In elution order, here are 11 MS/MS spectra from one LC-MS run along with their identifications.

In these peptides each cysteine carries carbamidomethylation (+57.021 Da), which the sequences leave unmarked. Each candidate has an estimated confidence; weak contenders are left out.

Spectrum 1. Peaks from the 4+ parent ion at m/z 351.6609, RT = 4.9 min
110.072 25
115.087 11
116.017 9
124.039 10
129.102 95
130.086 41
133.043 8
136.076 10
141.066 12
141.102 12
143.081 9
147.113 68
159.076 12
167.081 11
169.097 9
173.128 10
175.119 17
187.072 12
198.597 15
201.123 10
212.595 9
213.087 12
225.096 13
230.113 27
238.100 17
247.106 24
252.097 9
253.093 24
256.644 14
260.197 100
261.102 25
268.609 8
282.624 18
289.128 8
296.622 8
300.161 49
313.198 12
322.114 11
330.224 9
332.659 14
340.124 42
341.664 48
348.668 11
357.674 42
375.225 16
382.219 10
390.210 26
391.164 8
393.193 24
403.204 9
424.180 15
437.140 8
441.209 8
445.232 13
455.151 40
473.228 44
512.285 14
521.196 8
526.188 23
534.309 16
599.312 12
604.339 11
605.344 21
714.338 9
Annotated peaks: 110.07 immonium H, 129.10 y1-H2O, 130.09 y1-NH3, 147.11 y1, 256.64 y4^2+, 260.20 y2, 300.16 y5^2+, 322.11 int. DSH-H2O, 340.12 int. DSH, 348.67 y6-H2O^2+, 357.67 y6^2+, 375.23 y3, 391.16 b3, 393.19 y7^2+, 441.21 y8-H2O^2+, 455.15 int. DSHD, 512.29 y4, 599.31 y5, 714.34 y6
First choice: M[+15.9949]KDNNADSHDIK (prob. 99%)
Modified residues: oxidation on M1
Calculated monoisotopic mass: 1402.6147 Da
Precursor neutral mass: 1402.614 Da

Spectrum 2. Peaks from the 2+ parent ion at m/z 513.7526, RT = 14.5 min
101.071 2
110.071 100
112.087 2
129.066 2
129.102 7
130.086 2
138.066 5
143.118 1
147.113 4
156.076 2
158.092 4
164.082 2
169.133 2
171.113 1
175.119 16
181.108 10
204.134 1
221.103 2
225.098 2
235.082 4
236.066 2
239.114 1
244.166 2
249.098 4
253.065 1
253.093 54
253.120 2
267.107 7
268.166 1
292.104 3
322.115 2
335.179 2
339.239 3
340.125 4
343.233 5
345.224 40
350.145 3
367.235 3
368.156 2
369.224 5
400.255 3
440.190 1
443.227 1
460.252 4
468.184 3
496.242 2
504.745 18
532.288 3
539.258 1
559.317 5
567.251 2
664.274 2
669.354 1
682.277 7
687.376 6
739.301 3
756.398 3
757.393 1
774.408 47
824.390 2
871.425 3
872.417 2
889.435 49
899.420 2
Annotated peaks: 101.07 immonium Q, 110.07 immonium H, 112.09 immonium R-NH3, 143.12 int. GI-CO, 158.09 y1-NH3, 171.11 int. GI, 175.12 y1, 225.10 a2, 235.08 b2-H2O, 253.09 b2, 322.12 b3-H2O, 340.13 b3, 345.22 y3, 440.19 a4, 443.23 y4-NH3, 460.25 y4, 468.18 b4, 504.75 prec-H2O^2+, 539.26 a5, 559.32 y5, 567.25 b5, 682.28 b6, 687.38 y6, 739.30 b7, 756.40 y7-H2O, 774.41 y7, 871.43 y8-H2O, 872.42 y8-NH3, 889.44 y8
First choice: HDSQVDGIR (prob. 99%)
Modified residues: none
Calculated monoisotopic mass: 1025.4890 Da
Precursor neutral mass: 1025.491 Da

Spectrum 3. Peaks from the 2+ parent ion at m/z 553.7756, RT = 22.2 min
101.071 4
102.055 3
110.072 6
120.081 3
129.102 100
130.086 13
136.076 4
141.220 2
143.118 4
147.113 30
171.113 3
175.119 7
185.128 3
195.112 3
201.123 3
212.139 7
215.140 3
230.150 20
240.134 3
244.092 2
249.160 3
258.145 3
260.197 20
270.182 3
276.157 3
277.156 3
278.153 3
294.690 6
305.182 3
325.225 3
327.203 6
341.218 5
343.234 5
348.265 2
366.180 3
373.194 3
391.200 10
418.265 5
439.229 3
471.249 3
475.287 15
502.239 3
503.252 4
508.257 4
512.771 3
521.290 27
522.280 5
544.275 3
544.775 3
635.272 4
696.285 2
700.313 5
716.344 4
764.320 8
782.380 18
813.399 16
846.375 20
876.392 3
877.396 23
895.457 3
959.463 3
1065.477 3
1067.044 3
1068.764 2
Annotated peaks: 102.06 immonium E, 129.10 y1-H2O, 130.09 y1-NH3, 147.11 y1, 212.14 b2-H2O, 230.15 b2, 325.23 b3-H2O, 327.20 y3-CH4SO, 343.23 b3, 391.20 y3, 471.25 y8-CH4SO^2+, 503.25 y8^2+, 635.27 y5, 700.31 y6-CH4SO, 716.34 b6, 764.32 y6, 813.40 b7, 877.40 y7
First choice: TKLEDEPM[+15.9949]K (prob. 99%)
Modified residues: oxidation on M8
Calculated monoisotopic mass: 1105.5325 Da
Precursor neutral mass: 1105.537 Da

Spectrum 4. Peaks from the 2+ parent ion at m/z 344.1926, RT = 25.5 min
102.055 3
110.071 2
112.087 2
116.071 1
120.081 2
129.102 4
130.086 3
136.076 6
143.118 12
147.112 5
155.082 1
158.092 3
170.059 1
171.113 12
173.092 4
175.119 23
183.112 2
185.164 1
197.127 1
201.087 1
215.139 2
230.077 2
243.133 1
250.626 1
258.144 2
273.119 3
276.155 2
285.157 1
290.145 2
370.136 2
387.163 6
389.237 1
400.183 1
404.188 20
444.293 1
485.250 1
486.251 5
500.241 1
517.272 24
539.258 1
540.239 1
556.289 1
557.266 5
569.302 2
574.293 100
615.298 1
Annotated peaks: 112.09 immonium R-NH3, 143.12 a2, 158.09 y1-NH3, 171.11 b2, 175.12 y1, 250.63 y5-NH3^2+, 273.12 y2-NH3, 285.16 b4, 290.15 y2, 500.24 y5-NH3, 517.27 y5, 557.27 y6-NH3, 574.29 y6
First choice: LGGGLDR (prob. 98%)
Modified residues: none
Calculated monoisotopic mass: 686.3711 Da
Precursor neutral mass: 686.371 Da

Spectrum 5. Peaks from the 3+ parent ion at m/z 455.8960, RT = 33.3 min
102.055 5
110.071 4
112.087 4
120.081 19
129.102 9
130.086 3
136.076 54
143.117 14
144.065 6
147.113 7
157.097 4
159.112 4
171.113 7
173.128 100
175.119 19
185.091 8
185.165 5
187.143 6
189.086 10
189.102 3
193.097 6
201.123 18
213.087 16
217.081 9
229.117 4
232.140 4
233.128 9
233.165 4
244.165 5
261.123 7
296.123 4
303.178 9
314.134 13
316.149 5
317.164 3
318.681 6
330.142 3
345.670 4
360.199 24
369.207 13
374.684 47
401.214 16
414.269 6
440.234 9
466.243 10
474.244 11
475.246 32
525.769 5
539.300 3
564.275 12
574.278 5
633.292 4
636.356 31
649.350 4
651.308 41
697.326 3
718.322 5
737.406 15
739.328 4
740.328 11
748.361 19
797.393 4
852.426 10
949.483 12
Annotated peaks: 110.07 immonium H, 112.09 immonium R-NH3, 173.13 a2, 175.12 y1, 185.09 int. PD-CO, 189.09 int. DT-CO, 201.12 b2, 213.09 int. PD, 217.08 int. DT, 229.12 int. LD, 296.12 int. DTP-H2O, 303.18 y2, 314.13 int. DTP, 316.15 b3, 318.68 y5^2+, 360.20 y6-H2O^2+, 369.21 y6^2+, 440.23 y3, 466.24 y8-H2O^2+, 475.25 y8^2+, 525.77 y9^2+, 539.30 y4, 574.28 y10-H2O^2+, 636.36 y5, 737.41 y6, 852.43 y7, 949.48 y8
First choice: SLDTPDTPVHQR (prob. 99%)
Modified residues: none
Calculated monoisotopic mass: 1364.6684 Da
Precursor neutral mass: 1364.666 Da

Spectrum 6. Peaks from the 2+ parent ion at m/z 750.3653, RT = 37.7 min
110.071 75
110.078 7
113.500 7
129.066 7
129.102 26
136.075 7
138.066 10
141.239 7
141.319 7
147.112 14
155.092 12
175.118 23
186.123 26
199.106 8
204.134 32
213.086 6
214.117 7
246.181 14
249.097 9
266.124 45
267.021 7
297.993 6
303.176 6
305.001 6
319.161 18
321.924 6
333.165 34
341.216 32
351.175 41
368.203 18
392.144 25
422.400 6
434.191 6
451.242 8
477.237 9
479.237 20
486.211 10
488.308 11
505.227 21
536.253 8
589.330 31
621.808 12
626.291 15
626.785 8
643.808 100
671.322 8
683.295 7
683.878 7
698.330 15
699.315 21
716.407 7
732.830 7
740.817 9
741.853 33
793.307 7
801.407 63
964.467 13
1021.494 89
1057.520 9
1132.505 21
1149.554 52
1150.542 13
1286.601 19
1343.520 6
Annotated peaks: 110.07 immonium H, 136.08 immonium Y, 175.12 y1, 186.12 a2, 213.09 int. PD, 214.12 b2, 266.12 int. HQ, 333.17 b3-H2O, 351.18 b3, 451.24 a4, 479.24 b4, 486.21 int. HQGY, 536.25 b5, 589.33 y5, 643.81 y11^2+, 671.32 a6, 699.32 b6, 741.85 prec-NH3^2+, 801.41 y7, 964.47 y8, 1021.49 y9, 1132.51 y10-NH3, 1149.55 y10, 1286.60 y11
First choice: NVHQGYPDATLER (prob. 99%)
Modified residues: none
Calculated monoisotopic mass: 1498.7165 Da
Precursor neutral mass: 1498.716 Da

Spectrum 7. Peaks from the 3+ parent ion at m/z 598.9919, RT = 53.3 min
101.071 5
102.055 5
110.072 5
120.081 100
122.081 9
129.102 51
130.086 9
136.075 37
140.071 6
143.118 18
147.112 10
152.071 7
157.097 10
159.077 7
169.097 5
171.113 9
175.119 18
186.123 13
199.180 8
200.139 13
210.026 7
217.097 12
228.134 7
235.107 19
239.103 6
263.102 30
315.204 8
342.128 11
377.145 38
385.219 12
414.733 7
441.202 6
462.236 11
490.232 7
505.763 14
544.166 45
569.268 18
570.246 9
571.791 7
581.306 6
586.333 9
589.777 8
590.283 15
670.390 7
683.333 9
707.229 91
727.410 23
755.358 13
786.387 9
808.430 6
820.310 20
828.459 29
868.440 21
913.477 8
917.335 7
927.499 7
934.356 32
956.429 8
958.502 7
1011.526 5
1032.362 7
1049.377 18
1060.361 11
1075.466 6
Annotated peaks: 102.06 immonium E, 110.07 immonium H, 129.10 y1-H2O, 130.09 y1-NH3, 147.11 y1, 169.10 b2-NH3, 186.12 b2, 385.22 y3, 414.73 y8^2+, 670.39 y6, 727.41 y7, 755.36 b7, 828.46 y8, 868.44 b8
First choice: GKPEDVELVTGATIHTK (prob. 99%)
Modified residues: none
Calculated monoisotopic mass: 1793.9523 Da
Precursor neutral mass: 1793.954 Da

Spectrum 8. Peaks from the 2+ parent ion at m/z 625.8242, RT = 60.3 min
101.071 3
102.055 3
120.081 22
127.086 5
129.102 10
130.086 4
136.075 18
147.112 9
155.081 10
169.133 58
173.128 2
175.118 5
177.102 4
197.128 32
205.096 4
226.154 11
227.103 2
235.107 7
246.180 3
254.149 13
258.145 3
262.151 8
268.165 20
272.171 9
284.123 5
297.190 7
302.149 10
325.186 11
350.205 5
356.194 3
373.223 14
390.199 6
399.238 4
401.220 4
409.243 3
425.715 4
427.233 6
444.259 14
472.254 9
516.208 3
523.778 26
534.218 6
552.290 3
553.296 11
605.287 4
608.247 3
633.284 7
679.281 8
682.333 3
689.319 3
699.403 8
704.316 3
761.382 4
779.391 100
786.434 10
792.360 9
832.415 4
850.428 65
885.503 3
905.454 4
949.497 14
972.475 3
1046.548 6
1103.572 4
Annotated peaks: 102.06 immonium E, 120.08 immonium F, 127.09 int. GP-CO, 129.10 y1-H2O, 130.09 y1-NH3, 136.08 immonium Y, 147.11 y1, 155.08 int. GP, 169.13 int. PV-CO, 177.10 a2, 197.13 int. PV, 205.10 b2, 227.10 int. PE, 246.18 y2, 254.15 int. GPV, 268.17 int. PVA, 284.12 int. PEG, 302.15 b3, 325.19 int. GPVA, 373.22 a4, 390.20 y7^2+, 401.22 b4, 409.24 y3, 425.72 y8^2+, 444.26 a5, 472.25 b5, 523.78 y10^2+, 534.22 int. PEGSY, 552.29 y11^2+, 553.30 y5, 633.28 int. PEGSYV, 682.33 y6, 761.38 y7-H2O, 779.39 y7, 832.42 y8-H2O, 850.43 y8, 949.50 y9, 1046.55 y10, 1103.57 y11
First choice: FGPVAPEGSYVK (prob. 99%)
Modified residues: none
Calculated monoisotopic mass: 1249.6343 Da
Precursor neutral mass: 1249.634 Da

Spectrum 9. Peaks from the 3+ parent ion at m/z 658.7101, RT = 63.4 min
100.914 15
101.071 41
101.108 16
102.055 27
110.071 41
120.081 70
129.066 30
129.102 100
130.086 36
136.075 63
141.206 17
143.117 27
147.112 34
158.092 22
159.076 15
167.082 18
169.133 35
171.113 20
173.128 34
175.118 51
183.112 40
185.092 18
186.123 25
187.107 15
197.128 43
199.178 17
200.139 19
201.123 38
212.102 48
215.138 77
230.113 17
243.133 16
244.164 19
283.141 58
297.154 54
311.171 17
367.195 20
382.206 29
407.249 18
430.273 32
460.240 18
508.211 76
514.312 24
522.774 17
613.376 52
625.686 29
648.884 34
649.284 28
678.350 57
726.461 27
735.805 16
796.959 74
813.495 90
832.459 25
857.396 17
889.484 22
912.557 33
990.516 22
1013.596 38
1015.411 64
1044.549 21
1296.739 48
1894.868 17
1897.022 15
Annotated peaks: 101.07 immonium Q, 101.11 immonium K, 129.10 y1-H2O, 130.09 y1-NH3, 147.11 y1, 169.13 a2, 197.13 b2, 244.16 y2, 283.14 int. PNA, 297.15 int. PAQ, 311.17 b3, 382.21 b4, 407.25 y7^2+, 514.31 y4, 613.38 y5, 625.69 y18^3+, 648.88 y12^2+, 678.35 b7, 726.46 y6, 796.96 y15^2+, 813.50 y7, 889.48 y17^2+, 912.56 y8, 1013.60 y9, 1044.55 b11-H2O, 1296.74 y12
First choice: VPNAPAQPSVTVSIVNRPK (prob. 99%)
Modified residues: none
Calculated monoisotopic mass: 1973.1058 Da
Precursor neutral mass: 1973.108 Da

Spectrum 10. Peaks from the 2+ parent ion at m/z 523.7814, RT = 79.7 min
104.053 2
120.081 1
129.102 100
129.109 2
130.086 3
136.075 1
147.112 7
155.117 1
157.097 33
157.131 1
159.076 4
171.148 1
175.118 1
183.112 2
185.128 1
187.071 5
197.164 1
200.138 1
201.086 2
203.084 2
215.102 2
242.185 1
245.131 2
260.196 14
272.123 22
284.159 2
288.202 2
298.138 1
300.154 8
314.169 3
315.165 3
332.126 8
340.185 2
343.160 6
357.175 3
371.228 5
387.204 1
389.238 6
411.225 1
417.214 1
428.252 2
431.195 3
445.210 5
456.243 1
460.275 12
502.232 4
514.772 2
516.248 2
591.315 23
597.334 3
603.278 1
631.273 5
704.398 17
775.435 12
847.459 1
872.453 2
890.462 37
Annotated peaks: 104.05 immonium M, 129.10 a2, 130.09 y1-NH3, 147.11 y1, 157.10 b2, 157.13 int. AL-CO, 159.08 int. DA-CO, 185.13 int. AL, 187.07 int. DA, 201.09 int. AE, 203.08 int. MA, 215.10 int. VD, 242.19 y2-H2O, 245.13 int. LM, 260.20 y2, 272.12 b3, 300.15 int. DAL, 314.17 int. AEL, 315.17 a4, 332.13 int. MAE, 343.16 b4, 371.23 y3-H2O, 387.20 int. ALMA, 389.24 y3, 428.25 a5, 431.20 int. DALM, 445.21 int. LMAE, 456.24 b5, 460.28 y4, 514.77 prec-H2O^2+, 591.32 y5, 704.40 y6, 775.44 y7, 872.45 y8-H2O, 890.46 y8
First choice: GVDALMAELK (prob. 99%)
Modified residues: none
Calculated monoisotopic mass: 1045.5478 Da
Precursor neutral mass: 1045.548 Da

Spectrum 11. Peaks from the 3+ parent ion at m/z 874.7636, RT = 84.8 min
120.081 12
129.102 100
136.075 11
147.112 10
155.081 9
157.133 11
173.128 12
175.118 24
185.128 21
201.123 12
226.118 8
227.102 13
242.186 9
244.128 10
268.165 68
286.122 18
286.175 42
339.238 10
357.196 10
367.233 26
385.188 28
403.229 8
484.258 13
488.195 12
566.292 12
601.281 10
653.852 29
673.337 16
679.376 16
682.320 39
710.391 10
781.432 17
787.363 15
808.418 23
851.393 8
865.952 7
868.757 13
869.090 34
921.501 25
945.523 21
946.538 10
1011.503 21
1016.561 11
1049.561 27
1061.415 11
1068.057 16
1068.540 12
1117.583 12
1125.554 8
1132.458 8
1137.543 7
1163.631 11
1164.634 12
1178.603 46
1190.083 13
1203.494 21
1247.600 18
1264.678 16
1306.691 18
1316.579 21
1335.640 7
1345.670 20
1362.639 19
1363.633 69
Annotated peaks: 136.08 immonium Y, 157.13 int. AL-CO, 173.13 int. LS-CO, 175.12 y1, 185.13 int. AL, 201.12 int. LS, 226.12 b2-H2O, 227.10 b2-NH3, 242.19 int. LK, 244.13 b2, 403.23 y3, 488.20 b4, 566.29 y4, 601.28 b5, 653.85 y10^2+, 679.38 y5, 710.39 y11^2+, 781.43 y13^2+, 787.36 b14^2+, 808.42 y6, 851.39 b15^2+, 868.76 prec-H2O^3+, 869.09 prec-NH3^3+, 921.50 y7, 1011.50 y17^2+, 1049.56 y8, 1061.42 b9, 1125.55 y19^2+, 1132.46 b10, 1178.60 y9, 1190.08 y20^2+, 1203.49 b11, 1247.60 y21^2+, 1306.69 y10, 1316.58 b12
First choice: KDEDLSEEDAALKEQLELYVER (prob. 99%)
Modified residues: none
Calculated monoisotopic mass: 2621.2708 Da
Precursor neutral mass: 2621.269 Da

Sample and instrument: The sample comes from Marchantia polymorpha. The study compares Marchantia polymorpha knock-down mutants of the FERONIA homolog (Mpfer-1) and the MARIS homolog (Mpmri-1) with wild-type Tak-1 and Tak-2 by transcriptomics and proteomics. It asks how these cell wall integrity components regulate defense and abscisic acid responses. The sample: run type: fraction series; material: thallus with rhizoids; pooled conditions: Tak-1, Tak-2, Mpfer-1, Mpmri-1; extract: strong cation exchange fractionation; fraction: SCX fraction 7. Digestion was done with trypsin. Acquisition: HCD on Q Exactive Plus.